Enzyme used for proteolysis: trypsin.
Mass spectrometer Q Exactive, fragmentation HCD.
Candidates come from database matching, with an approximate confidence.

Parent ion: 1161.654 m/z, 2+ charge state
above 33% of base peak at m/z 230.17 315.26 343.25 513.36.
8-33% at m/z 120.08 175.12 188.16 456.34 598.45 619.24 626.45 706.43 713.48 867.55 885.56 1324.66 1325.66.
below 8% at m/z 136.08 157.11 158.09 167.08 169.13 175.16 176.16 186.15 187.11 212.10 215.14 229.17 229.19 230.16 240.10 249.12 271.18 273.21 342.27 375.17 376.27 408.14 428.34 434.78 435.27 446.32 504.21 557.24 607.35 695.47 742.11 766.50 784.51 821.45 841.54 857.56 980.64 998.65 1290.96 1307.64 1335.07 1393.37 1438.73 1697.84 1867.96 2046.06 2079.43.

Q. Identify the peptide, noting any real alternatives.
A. [TMT6plex]-LIGLSATLPNYEDVATFLR
Conf.: 99%

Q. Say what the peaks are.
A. {"120.08": "imm F", "136.08": "imm Y", "157.11": "y1-H2O", "158.09": "y1-NH3", "175.12": "y1", "212.10": "int(PN)", "215.14": "int(TL)", "230.17": "cleaved tag", "249.12": "int(TF)", "271.18": "y2-NH3", "315.26": "a1", "343.25": "b1", "375.17": "int(PNY)", "408.14": "int(YED)", "428.34": "a2", "435.27": "y3", "456.34": "b2", "504.21": "int(PNYE)", "513.36": "b3", "598.45": "a4", "607.35": "y5", "619.24": "int(PNYED)", "626.45": "b4", "695.47": "b5-H2O", "706.43": "y6", "713.48": "b5", "766.50": "b6-H2O", "784.51": "b6", "821.45": "y7", "857.56": "a7", "867.55": "b7-H2O", "885.56": "b7", "980.64": "b8-H2O", "998.65": "b8", "1307.64": "y11-NH3", "1324.66": "y11", "1325.66": "y11 M+1"}

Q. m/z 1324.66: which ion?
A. m/z 1324.66 is identified as y11, representing the last 11 residues (PNYEDVATFLR), charge 1+.

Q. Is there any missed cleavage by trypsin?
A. No site was missed.

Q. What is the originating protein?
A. U5 small nuclear ribonucleoprotein 200 kDa helicase (Snrnp200, Q6P4T2), residues 648 to 666.